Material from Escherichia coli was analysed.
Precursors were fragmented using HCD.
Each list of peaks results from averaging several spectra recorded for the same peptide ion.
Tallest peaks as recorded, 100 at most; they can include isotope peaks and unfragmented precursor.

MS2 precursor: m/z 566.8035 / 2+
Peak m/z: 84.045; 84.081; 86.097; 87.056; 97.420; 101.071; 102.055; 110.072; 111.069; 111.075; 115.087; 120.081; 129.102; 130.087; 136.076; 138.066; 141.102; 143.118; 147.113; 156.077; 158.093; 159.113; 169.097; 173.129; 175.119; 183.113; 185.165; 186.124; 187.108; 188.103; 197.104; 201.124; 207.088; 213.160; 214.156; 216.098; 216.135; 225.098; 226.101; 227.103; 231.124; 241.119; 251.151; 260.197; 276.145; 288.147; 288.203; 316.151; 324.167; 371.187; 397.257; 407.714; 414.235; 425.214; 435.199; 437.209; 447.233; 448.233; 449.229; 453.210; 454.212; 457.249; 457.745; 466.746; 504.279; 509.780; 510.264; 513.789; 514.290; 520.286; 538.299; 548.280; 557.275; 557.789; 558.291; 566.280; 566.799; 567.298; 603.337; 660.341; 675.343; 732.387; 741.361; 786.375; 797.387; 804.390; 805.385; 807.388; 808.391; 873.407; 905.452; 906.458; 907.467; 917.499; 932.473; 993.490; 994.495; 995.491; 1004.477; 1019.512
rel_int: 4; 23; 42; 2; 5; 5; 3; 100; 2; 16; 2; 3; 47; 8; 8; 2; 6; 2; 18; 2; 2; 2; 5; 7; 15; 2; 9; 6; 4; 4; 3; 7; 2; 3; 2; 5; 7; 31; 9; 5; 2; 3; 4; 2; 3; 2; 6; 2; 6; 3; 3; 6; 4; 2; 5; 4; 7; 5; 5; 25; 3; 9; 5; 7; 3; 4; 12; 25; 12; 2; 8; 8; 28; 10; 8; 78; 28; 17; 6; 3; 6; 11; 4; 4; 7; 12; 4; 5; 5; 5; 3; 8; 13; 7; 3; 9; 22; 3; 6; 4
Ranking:
1) LSKEYDHIK (firm)
PTMs: none | Monoisotopic mass: 1131.5924 Da | Share of listed intensity explained: 41% | Bond coverage: 7 of 8 | Taxon: Escherichia coli
Peak annotations: imm(H) at 110.072, y1-H2O at 129.102, imm(L/I) at 86.097, precursor 2+ at 566.799, imm(K-NH3) at 84.081, y1 at 147.113, precursor 2+ iso1 at 567.298, imm(H) iso1 at 111.075, y6 at 804.390, y8 2+ at 510.264, y1-NH3 at 130.087, imm(Y) at 136.076, a2 at 173.129, y7 2+ at 466.746, b2 at 201.124, y5 at 675.343, b7 at 873.407, y6 iso1 at 805.385, y6-H2O at 786.375, b7 2+ at 437.209, y8 at 1019.512, imm(E-H2O) at 84.045, y3 at 397.257, imm(E) at 102.055, y2 at 260.197, b2-H2O at 183.113